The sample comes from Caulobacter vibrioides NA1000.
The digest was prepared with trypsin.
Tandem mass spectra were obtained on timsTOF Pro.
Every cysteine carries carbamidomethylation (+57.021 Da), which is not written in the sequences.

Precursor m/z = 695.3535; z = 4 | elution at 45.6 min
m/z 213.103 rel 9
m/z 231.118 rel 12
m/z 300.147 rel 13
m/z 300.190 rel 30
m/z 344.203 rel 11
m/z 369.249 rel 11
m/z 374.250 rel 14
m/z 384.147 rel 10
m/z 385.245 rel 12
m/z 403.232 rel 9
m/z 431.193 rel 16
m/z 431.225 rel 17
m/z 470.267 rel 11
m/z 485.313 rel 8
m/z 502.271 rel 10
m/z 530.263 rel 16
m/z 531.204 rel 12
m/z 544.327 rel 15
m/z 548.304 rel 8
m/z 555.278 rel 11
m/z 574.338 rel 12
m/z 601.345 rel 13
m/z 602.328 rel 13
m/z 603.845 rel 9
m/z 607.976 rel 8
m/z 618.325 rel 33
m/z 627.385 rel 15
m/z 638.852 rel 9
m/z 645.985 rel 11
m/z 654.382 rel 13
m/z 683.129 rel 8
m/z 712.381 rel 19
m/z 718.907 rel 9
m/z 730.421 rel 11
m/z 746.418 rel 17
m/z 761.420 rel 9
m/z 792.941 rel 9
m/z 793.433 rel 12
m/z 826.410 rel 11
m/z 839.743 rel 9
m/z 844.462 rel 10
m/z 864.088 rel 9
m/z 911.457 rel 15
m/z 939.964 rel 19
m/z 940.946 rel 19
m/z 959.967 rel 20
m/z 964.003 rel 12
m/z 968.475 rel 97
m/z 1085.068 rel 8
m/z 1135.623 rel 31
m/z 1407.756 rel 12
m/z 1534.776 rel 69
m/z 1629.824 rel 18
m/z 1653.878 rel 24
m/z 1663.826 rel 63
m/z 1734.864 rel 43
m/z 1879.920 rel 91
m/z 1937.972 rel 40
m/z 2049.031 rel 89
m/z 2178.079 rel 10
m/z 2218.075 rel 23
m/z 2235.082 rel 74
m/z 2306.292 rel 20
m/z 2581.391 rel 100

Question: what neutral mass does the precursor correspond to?
It comes to 2777.385 Da, via (m/z − 1.00728) × 4.

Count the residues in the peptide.
It has 26 residues.

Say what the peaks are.
374.250 = y3+, 618.325 = y5+, 746.418 = y6+, 638.852 = y11++, 1534.776 = y13+, 1663.826 = y14+, 555.278 = y14+++, 1734.864 = y15+, 911.457 = y16++, 607.976 = y16+++, 939.964 = y17++, 968.475 = y18++, 645.985 = y18+++, 2049.031 = y19+, 2178.079 = y20+, 2235.082 = y21+, 300.190 = b3+, 431.225 = b4+, 544.327 = b5+, 601.345 = b6+, 959.967 = y18-NH3++, 2218.075 = y21-NH3+, 712.381 = b7-H2O+, 231.118 = int VM, 431.193 = int MIGE

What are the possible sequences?
SIVMIGEIGGSAEEEAAQFLKDEAKR (99%)

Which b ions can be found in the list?
b3, b4, b5 and b6.

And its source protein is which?
Succinate--CoA ligase [ADP-forming] subunit alpha (sucD, A0A0H3C3C4), residues 203 to 228.

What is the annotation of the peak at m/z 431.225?
m/z 431.225 is assigned as b4+, that is, the first 4 residues (SIVM), charge 1+.

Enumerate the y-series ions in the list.
y3, y5, y6, y11, y13, y14, y15, y16, y17, y18, y19, y20 and y21.